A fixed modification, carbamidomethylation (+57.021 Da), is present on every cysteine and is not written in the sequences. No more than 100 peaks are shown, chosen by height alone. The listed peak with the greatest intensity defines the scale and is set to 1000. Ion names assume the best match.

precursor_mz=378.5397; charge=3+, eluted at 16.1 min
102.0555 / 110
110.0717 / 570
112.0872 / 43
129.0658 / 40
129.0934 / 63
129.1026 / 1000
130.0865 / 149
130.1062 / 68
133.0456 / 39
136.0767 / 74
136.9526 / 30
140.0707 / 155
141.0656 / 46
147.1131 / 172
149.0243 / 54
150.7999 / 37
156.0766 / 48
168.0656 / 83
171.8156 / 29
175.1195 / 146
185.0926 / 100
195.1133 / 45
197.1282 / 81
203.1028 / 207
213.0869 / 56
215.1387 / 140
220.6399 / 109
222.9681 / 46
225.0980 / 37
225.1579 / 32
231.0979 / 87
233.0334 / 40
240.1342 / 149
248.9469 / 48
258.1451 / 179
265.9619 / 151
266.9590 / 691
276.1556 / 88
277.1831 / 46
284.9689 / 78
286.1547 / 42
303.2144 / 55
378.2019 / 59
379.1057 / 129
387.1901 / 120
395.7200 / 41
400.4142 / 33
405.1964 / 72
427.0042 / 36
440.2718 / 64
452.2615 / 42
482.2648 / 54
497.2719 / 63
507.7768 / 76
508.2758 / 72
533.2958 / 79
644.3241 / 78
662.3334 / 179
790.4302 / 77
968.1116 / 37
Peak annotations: 147.1131 is y1 +K | 276.1556 is y2 +E | 405.1964 is y3 +E | 203.1028 is y3²⁺ | 533.2958 is y4 +K | 662.3334 is y5 +E | 790.4302 is y6 +K | 395.7200 is y6²⁺ | 452.2615 is y7²⁺ +L | 231.0979 is b2 +TE | 129.1026 is y1-H2O | 130.0865 is y1-NH3 | 258.1451 is y2-H2O | 387.1901 is y3-H2O | 644.3241 is y5-H2O | 507.7768 is y8-H2O²⁺ | 213.0869 is b2-H2O | 102.0555 is E immonium | 130.1062 is y1-H2O isotope | 508.2758 is y8-H2O²⁺ isotope
Peptide candidates:
1. TELKEKEEK (confidence 99%)
Mods: none
Molecular formula: C48H84N12O19
Error: -0.3 ppm
Precursor neutral mass: 1132.597 Da

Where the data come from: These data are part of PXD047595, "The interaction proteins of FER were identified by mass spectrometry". The sample material stems from Arabidopsis thaliana. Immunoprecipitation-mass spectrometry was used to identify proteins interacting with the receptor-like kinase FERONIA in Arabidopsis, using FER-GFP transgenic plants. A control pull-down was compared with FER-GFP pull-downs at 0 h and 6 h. Sample conditions: genotype: FER-GFP transgenic; treatment: FER-GFP pull-down. The proteins had been digested by trypsin. The fragmentation method was HCD, and the measurements were made on Q Exactive Plus.